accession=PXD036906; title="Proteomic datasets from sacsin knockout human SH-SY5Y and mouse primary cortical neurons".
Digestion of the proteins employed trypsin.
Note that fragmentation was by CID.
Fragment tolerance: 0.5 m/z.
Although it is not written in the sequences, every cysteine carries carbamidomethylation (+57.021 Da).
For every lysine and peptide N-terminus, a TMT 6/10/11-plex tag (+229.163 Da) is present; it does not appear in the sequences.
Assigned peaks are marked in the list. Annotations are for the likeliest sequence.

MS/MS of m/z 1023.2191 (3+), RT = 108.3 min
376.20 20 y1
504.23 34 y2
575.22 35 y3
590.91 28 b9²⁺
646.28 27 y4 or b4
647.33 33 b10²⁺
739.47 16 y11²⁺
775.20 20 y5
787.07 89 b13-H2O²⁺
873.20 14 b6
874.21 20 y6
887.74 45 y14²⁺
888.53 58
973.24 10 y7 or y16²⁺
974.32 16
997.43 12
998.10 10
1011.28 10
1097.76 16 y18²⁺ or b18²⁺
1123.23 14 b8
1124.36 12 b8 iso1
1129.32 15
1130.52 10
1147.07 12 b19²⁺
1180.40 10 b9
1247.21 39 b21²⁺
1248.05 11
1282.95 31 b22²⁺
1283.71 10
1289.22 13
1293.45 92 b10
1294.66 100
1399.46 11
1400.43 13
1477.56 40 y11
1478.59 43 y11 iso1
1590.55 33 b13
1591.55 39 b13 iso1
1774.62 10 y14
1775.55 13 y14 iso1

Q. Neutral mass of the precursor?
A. 3066.635 Da, which is the difference m/z − 1.00728 multiplied by 3.

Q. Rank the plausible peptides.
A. SITDNISYGLPTVPFEMVVEAAQK (confidence 0.99)

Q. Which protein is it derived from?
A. ABC-type oligopeptide transporter ABCB9 (Abcb9, Q9JJ59), residues 591 to 614.

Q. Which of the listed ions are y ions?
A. y1, y2, y3, y5, y6, y11 and y14.

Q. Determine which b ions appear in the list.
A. b6, b8, b9, b10, b13, b19, b21 and b22.

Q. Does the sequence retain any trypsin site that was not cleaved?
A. Count: 0.